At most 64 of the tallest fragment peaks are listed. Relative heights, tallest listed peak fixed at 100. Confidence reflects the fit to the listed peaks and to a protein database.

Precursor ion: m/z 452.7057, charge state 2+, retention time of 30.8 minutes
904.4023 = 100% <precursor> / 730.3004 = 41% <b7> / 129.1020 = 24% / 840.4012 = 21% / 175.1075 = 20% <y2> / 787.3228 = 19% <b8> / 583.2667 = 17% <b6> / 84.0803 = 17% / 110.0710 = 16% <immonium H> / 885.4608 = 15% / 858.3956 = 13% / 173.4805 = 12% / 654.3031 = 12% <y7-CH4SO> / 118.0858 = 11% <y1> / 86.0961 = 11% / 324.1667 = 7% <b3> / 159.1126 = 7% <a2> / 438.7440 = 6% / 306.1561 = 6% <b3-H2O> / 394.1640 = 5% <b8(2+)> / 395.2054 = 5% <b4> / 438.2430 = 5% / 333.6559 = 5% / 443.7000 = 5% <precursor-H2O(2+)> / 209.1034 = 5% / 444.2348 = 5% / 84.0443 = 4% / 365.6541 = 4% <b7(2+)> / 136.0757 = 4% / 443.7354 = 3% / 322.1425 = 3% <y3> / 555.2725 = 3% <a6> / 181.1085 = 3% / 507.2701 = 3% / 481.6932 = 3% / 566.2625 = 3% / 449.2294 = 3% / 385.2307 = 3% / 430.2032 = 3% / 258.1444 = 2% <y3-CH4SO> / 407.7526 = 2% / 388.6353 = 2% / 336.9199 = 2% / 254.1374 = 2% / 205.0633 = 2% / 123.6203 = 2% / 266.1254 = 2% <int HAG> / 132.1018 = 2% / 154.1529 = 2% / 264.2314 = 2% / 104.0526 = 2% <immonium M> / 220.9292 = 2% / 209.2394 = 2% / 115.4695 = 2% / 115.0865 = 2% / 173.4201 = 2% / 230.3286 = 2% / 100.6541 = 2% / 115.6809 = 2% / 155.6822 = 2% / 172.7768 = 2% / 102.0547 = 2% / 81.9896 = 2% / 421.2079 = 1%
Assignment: SVHAGMM[Oxidation]GV
How sure: 99%
Other possibilities: none found
Elemental formula: C36H61N11O12S2 | Theoretical neutral mass: 903.3943 Da | Matched intensity: 58% | Backbone bonds with an ion: 5 of 8 | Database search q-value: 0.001 | Protein: Transcription factor COE1 (EBF1, Q9UH73) | Protein positions: 428-436 | Observed mass: 903.397 Da

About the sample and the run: Species: Homo sapiens. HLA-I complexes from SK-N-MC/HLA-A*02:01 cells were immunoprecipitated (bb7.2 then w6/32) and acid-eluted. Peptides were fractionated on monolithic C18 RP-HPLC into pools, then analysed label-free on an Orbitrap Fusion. Experimental condition: run type: fraction series; strain: SK-N-MC expressing HLA-A*02:01; material: cells; health: Ewing sarcoma; treatment: untreated; extract: HLA class I peptides (bb7.2 immunoprecipitation); fraction: 7. Data were acquired on peptides that had not been treated with a protease. Instrument = Orbitrap Fusion.